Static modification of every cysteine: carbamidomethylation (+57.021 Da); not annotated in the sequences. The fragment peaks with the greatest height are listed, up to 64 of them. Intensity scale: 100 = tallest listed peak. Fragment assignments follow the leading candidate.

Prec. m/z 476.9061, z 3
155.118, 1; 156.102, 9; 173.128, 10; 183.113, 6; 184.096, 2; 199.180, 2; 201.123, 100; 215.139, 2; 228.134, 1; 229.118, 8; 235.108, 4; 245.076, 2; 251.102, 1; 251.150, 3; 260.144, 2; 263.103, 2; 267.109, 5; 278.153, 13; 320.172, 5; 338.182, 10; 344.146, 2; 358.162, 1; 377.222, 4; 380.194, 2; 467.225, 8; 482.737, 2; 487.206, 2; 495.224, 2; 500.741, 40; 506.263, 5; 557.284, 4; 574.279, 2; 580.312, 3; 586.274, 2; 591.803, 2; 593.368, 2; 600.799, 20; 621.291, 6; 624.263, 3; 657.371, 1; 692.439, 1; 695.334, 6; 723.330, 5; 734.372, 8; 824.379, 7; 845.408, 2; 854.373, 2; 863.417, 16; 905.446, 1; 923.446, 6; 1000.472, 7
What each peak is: y2+ +MK 278.153, y3+ +V 377.222, y4+ +E 506.263, y5+ +D 621.291, y6+ +I 734.372, y7+ +E 863.417, y8+ +H 1000.472, y8++ 500.741, y9++ +L 557.284, y10++ +S 600.799, b2+ +DI 229.118, b6+ 695.334, b8+ +ID 923.446, y2-H2O+ 260.144, y7-H2O+ 845.408, a2+ 201.123, internal DE 245.076, internal LH 251.150, internal HE 267.109, internal SLH-H2O 320.172, internal SLH 338.182, internal DEV 344.146, internal EID 358.162, internal LHE 380.194, internal SLHE 467.225, internal EIDE 487.206
Suggested sequence: DISLHEIDEVMK
P(correct): 0.99
Molecular formula: C61H101N15O22S | Precursor mass error: -0.1 ppm | Bond coverage: 9 of 11 | Source protein: Alcohol dehydrogenase (adh2, O67285) | Position in protein: 87-98 | Species: Aquifex aeolicus

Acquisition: Derived from Aquifex aeolicus. Conditions of this sample: strain: VF5; material: cells; medium: SME mineral medium with thiosulfate under H2/CO2; time: late exponential phase; extract: total protein extract (5% SDS), S-Trap digestion. Proteins were subjected to digestion with trypsin. Mass spectrometer Q Exactive, fragmentation HCD.